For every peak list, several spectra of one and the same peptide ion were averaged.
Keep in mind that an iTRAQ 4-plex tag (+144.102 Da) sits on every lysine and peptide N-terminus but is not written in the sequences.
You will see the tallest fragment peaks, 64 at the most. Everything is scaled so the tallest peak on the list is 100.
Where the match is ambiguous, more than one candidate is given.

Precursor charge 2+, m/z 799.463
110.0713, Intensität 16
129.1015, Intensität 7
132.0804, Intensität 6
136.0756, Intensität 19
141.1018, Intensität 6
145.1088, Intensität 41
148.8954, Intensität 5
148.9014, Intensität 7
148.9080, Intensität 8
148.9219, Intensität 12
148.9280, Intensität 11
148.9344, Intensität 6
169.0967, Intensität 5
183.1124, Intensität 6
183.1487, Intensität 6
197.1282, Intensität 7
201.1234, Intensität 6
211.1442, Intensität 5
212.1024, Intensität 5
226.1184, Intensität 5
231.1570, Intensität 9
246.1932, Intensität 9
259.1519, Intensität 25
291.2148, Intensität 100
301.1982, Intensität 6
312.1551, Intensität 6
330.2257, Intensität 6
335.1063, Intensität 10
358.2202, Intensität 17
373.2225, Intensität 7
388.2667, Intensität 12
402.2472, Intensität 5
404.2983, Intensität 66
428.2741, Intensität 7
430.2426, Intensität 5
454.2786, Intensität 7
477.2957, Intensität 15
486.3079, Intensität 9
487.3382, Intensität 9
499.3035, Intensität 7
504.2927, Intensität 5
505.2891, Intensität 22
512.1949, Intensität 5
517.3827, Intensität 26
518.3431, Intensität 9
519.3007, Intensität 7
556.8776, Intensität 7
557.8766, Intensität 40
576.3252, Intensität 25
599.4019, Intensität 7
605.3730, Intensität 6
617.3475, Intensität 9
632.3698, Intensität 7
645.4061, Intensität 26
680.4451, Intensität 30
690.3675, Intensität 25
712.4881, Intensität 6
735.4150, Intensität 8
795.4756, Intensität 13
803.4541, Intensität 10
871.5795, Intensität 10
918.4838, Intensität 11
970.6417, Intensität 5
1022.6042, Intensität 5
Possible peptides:
1. NVFANIDYLLK (0.99)
PTMs: only the fixed ones
Calculated mass: 1596.9119 Da
Explained intensity: 55%
Bond coverage: 10 of 10
Residues the ladder does not order: none
Matched peaks:
110.0713, Intensität 16 "?"
129.1015, Intensität 7 "?"
132.0804, Intensität 6 "?"
136.0756, Intensität 19 "Imm-Y"
141.1018, Intensität 6 "?"
145.1088, Intensität 41 "whole tag"
148.8954, Intensität 5 "?"
148.9014, Intensität 7 "?"
148.9080, Intensität 8 "?"
148.9219, Intensität 12 "?"
148.9280, Intensität 11 "?"
148.9344, Intensität 6 "?"
169.0967, Intensität 5 "?"
183.1124, Intensität 6 "?"
183.1487, Intensität 6 "?"
197.1282, Intensität 7 "?"
201.1234, Intensität 6 "?"
211.1442, Intensität 5 "?"
212.1024, Intensität 5 "?"
226.1184, Intensität 5 "?"
231.1570, Intensität 9 "a1"
246.1932, Intensität 9 "?"
259.1519, Intensität 25 "b1"
291.2148, Intensität 100 "y1"
301.1982, Intensität 6 "?"
312.1551, Intensität 6 "?"
330.2257, Intensität 6 "a2"
335.1063, Intensität 10 "?"
358.2202, Intensität 17 "b2"
373.2225, Intensität 7 "?"
388.2667, Intensität 12 "?"
402.2472, Intensität 5 "?"
404.2983, Intensität 66 "y2"
428.2741, Intensität 7 "?"
430.2426, Intensität 5 "?"
454.2786, Intensität 7 "?"
477.2957, Intensität 15 "a3"
486.3079, Intensität 9 "?"
487.3382, Intensität 9 "?"
499.3035, Intensität 7 "?"
504.2927, Intensität 5 "?"
505.2891, Intensität 22 "b3"
512.1949, Intensität 5 "?"
517.3827, Intensität 26 "y3"
518.3431, Intensität 9 "?"
519.3007, Intensität 7 "?"
556.8776, Intensität 7 "?"
557.8766, Intensität 40 "?"
576.3252, Intensität 25 "b4"
599.4019, Intensität 7 "?"
605.3730, Intensität 6 "?"
617.3475, Intensität 9 "?"
632.3698, Intensität 7 "?"
645.4061, Intensität 26 "?"
680.4451, Intensität 30 "y4"
690.3675, Intensität 25 "b5"
712.4881, Intensität 6 "?"
735.4150, Intensität 8 "?"
795.4756, Intensität 13 "y5"
803.4541, Intensität 10 "b6"
871.5795, Intensität 10 "?"
918.4838, Intensität 11 "b7"
970.6417, Intensität 5 "?"
1022.6042, Intensität 5 "y7"

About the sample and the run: organism=Plasmodium falciparum. The spectra were recorded with HCD fragmentation.